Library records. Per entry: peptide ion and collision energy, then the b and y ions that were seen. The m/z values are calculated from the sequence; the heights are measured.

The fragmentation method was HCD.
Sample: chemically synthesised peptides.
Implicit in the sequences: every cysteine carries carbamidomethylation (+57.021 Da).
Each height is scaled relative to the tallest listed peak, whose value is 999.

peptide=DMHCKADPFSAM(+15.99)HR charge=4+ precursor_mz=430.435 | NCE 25
156.593	50	y2++
175.119	190	y1
230.110	50	y3++
247.075	50	b2
265.629	40	y4++
287.806	140	y7+++
309.145	90	y5++
312.178	230	y2
336.633	40	b5++
372.152	160	b6++
382.679	110	y6++
384.134	120	b3
397.164	30	b10+++
429.665	819	b7++
431.205	999	y7++
445.869	130	y11+++
459.213	210	y3
478.192	230	b8++
488.719	120	y8++
491.556	440	y12+++
524.237	50	y9++
530.250	180	y4
544.164	40	b4
551.726	190	b9++
595.242	160	b10++
617.282	460	y5
630.760	90	b11++
672.259	50	b5
764.351	130	y6
858.323	60	b7
861.404	50	y7

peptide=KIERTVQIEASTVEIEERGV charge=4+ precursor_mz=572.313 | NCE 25
118.086	20	y1
175.108	20	y2
295.151	30	y5++
331.209	80	y3
351.693	190	y6++
390.228	10	b10+++
416.214	30	y7++
428.256	40	b7++
460.251	440	y4
465.748	30	y8++
484.798	70	b8++
549.319	190	b9++
584.838	320	b10++
589.294	999	y5
628.354	200	b11++
678.878	440	b12++
702.378	669	y6
704.715	20	b18+++
723.722	10	b19+++
727.446	30	b6
728.412	250	b13++
792.933	490	b14++
831.421	609	y7
849.475	20	b15++
855.505	40	b7
930.489	60	y8
968.589	40	b8
1031.537	10	y9
1097.631	20	b9

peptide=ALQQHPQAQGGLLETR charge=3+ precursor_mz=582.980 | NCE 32
175.119	100	y1
185.128	330	b2
259.650	30	y4++
276.167	360	y2
313.187	90	b3
316.192	20	y5++
402.212	60	b7++
405.209	270	y3
437.730	50	b8++
441.246	20	b4
518.293	460	y4
530.270	20	b10++
558.781	20	b11++
578.305	130	b5
585.317	340	y11++
631.377	130	y5
653.847	240	y12++
675.357	30	b6
688.399	240	y6
717.876	60	y13++
745.420	999	y7
781.905	330	y14++
803.416	100	b7
838.447	60	y15++
873.479	230	y8
874.453	170	b8
944.516	240	y9
1059.533	20	b10
1072.575	60	y10
1116.554	50	b11
1169.627	579	y11
1306.686	60	y12

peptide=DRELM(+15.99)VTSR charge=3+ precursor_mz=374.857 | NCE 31
175.119	260	y1
182.103	10	y3++
262.151	240	y2
272.135	90	b2
331.152	20	b5++
363.199	739	y3
401.178	559	b3
462.267	579	y4
514.262	999	b4
609.302	30	y5
661.297	210	b5

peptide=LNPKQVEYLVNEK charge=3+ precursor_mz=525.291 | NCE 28
147.113	20	y1
228.134	330	b2
276.155	20	y2
301.679	20	y5++
383.211	40	y6++
390.198	100	y3
405.229	30	b7++
453.282	50	b4
486.761	20	b8++
489.267	210	y4
581.341	30	b5
602.351	150	y5
625.343	90	y10++
673.869	999	y11++
680.409	30	b6
730.891	110	y12++
765.414	220	y6
809.452	50	b7
894.457	70	y7
972.515	30	b8
993.525	50	y8
1121.584	90	y9

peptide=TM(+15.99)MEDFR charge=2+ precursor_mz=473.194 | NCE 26
175.119	40	y1
249.090	340	b2
322.187	539	y2
349.152	20	y5++
380.131	30	b3
422.670	110	y6++
437.214	90	y3
509.173	10	b4
566.257	200	y4
624.200	50	b5
697.297	999	y5
844.333	80	y6

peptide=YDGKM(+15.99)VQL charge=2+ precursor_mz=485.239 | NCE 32
132.102	959	y1
260.160	300	y2
279.098	999	b2
355.663	170	b6++
464.214	230	b4
506.264	170	y4
611.249	390	b5
634.359	150	y5
691.381	769	y6
710.318	769	b6
806.408	689	y7
838.376	280	b7

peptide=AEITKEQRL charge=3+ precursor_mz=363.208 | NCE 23
132.102	30	y1
201.087	250	b2
337.203	230	y5++
387.727	559	y6++
416.262	100	y3
444.269	999	y7++
478.762	40	b8++
508.790	370	y8++
545.304	210	y4
673.399	200	y5
774.447	170	y6

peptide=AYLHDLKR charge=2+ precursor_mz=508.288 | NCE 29
175.119	330	y1
235.108	649	b2
303.214	50	y2
334.696	999	y5++
348.192	40	b3
391.238	929	y6++
416.298	230	y3
472.769	400	y7++
485.251	90	b4
531.325	589	y4
600.278	130	b5
668.384	989	y5
713.362	60	b6
781.468	609	y6
841.457	20	b7
944.531	20	y7

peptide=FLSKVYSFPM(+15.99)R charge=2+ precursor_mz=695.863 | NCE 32
175.119	100	y1
261.160	330	b2
348.192	140	b3
419.207	170	y3
476.287	140	b4
522.271	140	y8++
565.787	270	y9++
566.276	290	y4
575.355	430	b5
622.329	80	y10++
653.308	390	y5
738.419	80	b6
816.371	999	y6
825.451	40	b7
915.439	619	y7
972.519	50	b8
1043.534	90	y8
1130.566	280	y9
1243.650	10	y10

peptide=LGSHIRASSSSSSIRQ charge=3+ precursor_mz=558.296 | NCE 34
147.076	190	y1
171.113	130	b2
258.145	20	b3
295.666	10	y5++
303.178	40	y2
332.698	50	b6++
368.217	30	b7++
395.204	70	b4
411.733	80	b8++
416.262	80	y3
455.249	60	b9++
498.765	70	b10++
503.294	220	y4
508.288	30	b5
542.281	50	b11++
583.300	270	y11++
590.326	310	y5
639.842	669	y12++
664.389	10	b6
677.358	260	y6
708.371	380	y13++
751.887	390	y14++
763.905	10	b15++
764.390	140	y7
780.398	999	y15++
822.458	20	b8
851.422	80	y8
909.490	20	b9
938.454	50	y9
996.522	20	b10
1009.491	50	y10

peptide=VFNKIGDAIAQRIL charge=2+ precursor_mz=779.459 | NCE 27
247.144	180	b2
361.187	180	b3
401.287	80	y3
489.282	250	b4
529.346	70	y4
599.369	190	y11++
600.383	260	y5
602.366	470	b5
656.391	360	y12++
657.370	140	b12++
659.388	80	b6
713.467	110	y6
713.912	250	b13++
729.925	170	y13++
774.414	190	b7
784.504	380	y7
845.452	50	b8
899.531	120	y8
956.552	999	y9
958.536	60	b9
1029.573	30	b10
1069.636	559	y10
1157.631	20	b11
1197.731	70	y11
1311.774	70	y12

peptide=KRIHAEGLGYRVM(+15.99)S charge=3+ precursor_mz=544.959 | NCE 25
106.050	30	y1
253.085	30	y2
268.177	60	b4++
303.695	230	b5++
352.154	20	y3
364.673	20	y6++
368.217	529	b6++
396.727	230	b7++
421.215	20	y7++
449.726	30	y8++
453.269	999	b8++
481.780	200	b9++
508.255	50	y4
535.346	100	b4
549.766	50	y10++
563.312	50	b10++
606.383	30	b5
641.362	40	b11++
671.318	130	y5
690.897	50	b12++
728.340	639	y6
735.426	30	b6
764.414	50	b13++
792.448	30	b7
841.424	80	y7
898.445	250	y8
1027.488	70	y9

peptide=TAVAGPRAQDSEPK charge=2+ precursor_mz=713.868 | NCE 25
147.113	20	y1
173.092	30	b2
244.166	999	y2
272.160	50	b3
343.198	30	b4
460.240	559	y4
542.773	30	y10++
575.267	10	y5
578.291	60	y11++
627.826	60	y12++
640.815	30	b13++
852.469	10	b9
967.496	500	b10
1027.517	10	y9
1054.528	30	b11
1084.538	30	y10
1155.575	70	y11
1183.570	809	b12